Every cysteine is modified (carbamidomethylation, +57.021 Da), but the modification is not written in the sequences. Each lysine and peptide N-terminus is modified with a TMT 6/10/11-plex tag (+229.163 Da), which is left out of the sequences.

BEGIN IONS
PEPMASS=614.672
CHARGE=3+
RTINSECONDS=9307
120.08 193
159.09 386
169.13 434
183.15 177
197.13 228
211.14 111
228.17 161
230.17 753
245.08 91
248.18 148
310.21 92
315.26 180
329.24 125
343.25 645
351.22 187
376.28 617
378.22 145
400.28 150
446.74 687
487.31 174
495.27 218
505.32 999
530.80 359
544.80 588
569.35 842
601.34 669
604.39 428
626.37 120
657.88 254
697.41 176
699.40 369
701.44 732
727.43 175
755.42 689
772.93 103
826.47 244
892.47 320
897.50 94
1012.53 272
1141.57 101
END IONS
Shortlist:
  LPEWAADEPVEK: near certain
Mods: only the fixed ones | Calculated mass: 1840.9977 Da | Explained intensity: 62% | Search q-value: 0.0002
Interpreted peaks:
m/z 376.28: y1
m/z 505.32: y2
m/z 604.39: y3
m/z 701.44: y4
m/z 351.22: y4^2
m/z 343.25: b1
m/z 569.35: b3
m/z 755.42: b4
m/z 826.47: b5
m/z 897.50: b6
m/z 1012.53: b7
m/z 1141.57: b8
m/z 487.31: y2-H2O
m/z 315.26: a1
m/z 727.43: a4
m/z 169.13: int(PV-CO)
m/z 197.13: int(PV)
m/z 245.08: int(DE)
m/z 159.09: W immonium
m/z 230.17: tag ion

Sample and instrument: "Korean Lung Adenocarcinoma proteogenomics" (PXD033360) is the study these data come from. The origin of the sample is Homo sapiens. Experimental condition: material: lung tissue; clinical group: never-smoker lung adenocarcinoma without EGFR or ALK alteration; extract: tryptic peptides, high-pH reversed-phase fraction, global proteome; fraction: 10. Cleaved with trypsin. The mass spectrometer used was Q Exactive, with HCD as the fragmentation method.